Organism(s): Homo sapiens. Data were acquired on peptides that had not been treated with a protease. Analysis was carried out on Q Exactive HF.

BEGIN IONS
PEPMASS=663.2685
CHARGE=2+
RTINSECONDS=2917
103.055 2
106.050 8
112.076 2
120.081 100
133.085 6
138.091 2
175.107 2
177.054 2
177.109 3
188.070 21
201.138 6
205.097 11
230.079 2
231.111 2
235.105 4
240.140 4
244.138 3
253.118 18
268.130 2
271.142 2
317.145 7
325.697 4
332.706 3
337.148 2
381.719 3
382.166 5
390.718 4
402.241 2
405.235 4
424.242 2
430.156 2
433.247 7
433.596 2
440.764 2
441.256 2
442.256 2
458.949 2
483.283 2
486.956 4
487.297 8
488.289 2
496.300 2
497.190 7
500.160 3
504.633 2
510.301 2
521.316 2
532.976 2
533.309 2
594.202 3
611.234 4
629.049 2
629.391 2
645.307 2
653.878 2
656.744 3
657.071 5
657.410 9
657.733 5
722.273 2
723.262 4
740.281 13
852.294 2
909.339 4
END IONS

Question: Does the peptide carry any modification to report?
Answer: Yes. Present: cyclisation to pyroglutamate on the N-terminus.

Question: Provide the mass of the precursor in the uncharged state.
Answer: With 1.00728 as the proton mass, (m/z − 1.00728) × 2 = 1324.522 Da.

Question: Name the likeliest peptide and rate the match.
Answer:
1. (pyro)-QGVNDNEEGFFS (99%)

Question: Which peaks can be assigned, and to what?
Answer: y(1) 106.050, y(2) 253.118, b(3) 268.130, b(4) 382.166, b(5) 497.190, b(6) 611.234, b(7) 740.281, y(2)-H2O 235.105, b(7)-H2O 722.273, b(7)-NH3 723.262, b(8)-NH3 852.294, b(9)-NH3 909.339, GF internal 205.097, NEEG internal 430.156, F immonium 120.081

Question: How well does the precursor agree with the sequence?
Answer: Theoretical m/z 663.2677; mass error +1.3 ppm.

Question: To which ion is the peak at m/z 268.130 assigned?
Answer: m/z 268.130 is labelled b(3), which refers to the first 3 residues (QGV), charge 1+.